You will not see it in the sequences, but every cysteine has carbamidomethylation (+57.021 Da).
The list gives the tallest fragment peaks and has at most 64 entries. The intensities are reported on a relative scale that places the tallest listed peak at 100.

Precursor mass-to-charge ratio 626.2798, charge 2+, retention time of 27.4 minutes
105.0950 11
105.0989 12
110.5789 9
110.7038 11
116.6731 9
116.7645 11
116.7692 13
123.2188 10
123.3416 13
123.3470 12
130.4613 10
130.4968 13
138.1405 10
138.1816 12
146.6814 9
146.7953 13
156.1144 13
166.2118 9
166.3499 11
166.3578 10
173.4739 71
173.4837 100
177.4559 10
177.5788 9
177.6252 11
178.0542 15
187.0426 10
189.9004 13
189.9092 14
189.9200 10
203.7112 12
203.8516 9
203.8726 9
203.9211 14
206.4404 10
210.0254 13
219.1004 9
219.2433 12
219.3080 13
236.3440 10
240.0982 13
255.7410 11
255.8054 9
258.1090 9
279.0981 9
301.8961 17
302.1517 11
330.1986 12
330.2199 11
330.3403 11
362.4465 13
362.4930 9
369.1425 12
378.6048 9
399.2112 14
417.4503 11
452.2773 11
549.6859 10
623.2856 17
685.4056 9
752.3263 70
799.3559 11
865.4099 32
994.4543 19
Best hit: EQEIEEMTSR
Posterior probability: 90%
Mods: none | Elemental formula: C49H82N14O22S | Mass error: +0.1 ppm | Matched intensity: 18% | Bond coverage: 4 of 9 | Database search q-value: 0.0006 | From protein: Type I secretion membrane fusion protein, HlyD family (DVU_1018, Q72DB1) | Species: Nitratidesulfovibrio vulgaris
Peaks accounted for: [(623.2856, "y(5)"), (752.3263, "y(6)"), (865.4099, "y(7)"), (994.4543, "y(8)"), (258.1090, "b(2)"), (240.0982, "b(2)-H2O"), (369.1425, "b(3)-H2O")]

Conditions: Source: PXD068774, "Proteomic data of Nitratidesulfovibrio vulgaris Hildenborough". Organism(s): Nitratidesulfovibrio vulgaris str. Hildenborough. Experimental condition: strain: Hildenborough DSM 644; material: whole cell pellet; treatment: no sulfamethoxazole; dose: 0 µM; medium: hydrogen, acetate, sulfate; time: day 31, late stationary phase; extract: tryptic digest of crude extract. Proteins were subjected to digestion with trypsin. The measurements used Orbitrap Fusion as the mass spectrometer and HCD for fragmentation.